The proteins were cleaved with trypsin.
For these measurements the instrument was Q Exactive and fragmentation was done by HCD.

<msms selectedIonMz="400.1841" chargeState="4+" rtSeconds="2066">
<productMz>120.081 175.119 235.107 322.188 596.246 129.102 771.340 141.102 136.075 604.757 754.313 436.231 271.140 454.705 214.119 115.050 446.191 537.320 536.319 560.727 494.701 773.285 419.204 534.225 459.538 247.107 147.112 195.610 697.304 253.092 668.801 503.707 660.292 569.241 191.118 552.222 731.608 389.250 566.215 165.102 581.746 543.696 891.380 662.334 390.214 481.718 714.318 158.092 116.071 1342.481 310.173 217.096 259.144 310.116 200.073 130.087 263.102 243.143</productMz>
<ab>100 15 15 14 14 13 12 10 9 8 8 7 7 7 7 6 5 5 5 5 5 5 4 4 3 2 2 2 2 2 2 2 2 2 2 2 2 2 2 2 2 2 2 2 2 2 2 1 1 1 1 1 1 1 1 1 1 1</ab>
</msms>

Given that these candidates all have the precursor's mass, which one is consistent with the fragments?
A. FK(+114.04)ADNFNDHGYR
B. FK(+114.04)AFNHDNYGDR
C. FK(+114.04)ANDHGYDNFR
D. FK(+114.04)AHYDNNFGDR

C: FK(+114.04)ANDHGYDNFR.

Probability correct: 0.99
Ion assignments:
| m/z | ion |
|---|---|
| 120.081 | imm F |
| 175.119 | y1 |
| 322.188 | y2 |
| 596.246 | y10-NH3++ |
| 771.340 | y6 |
| 136.075 | imm Y |
| 604.757 | y10++ |
| 754.313 | y6-NH3 |
| 436.231 | y3 |
| 454.705 | y7++ |
| 446.191 | y7-NH3++ |
| 560.727 | y9-NH3++ |
| 419.204 | y3-NH3 |
| 534.225 | y4-NH3 |
| 195.610 | b2++ |
| 697.304 | y5-NH3 |
| 253.092 | int(DH) |
| 503.707 | y8-NH3++ |
| 569.241 | y9++ |
| 581.746 | b9++ |
| 891.380 | y7-NH3 |
| 390.214 | b2 |
| 714.318 | y5 |
| 158.092 | y1-NH3 |
| 310.116 | int(DHG) |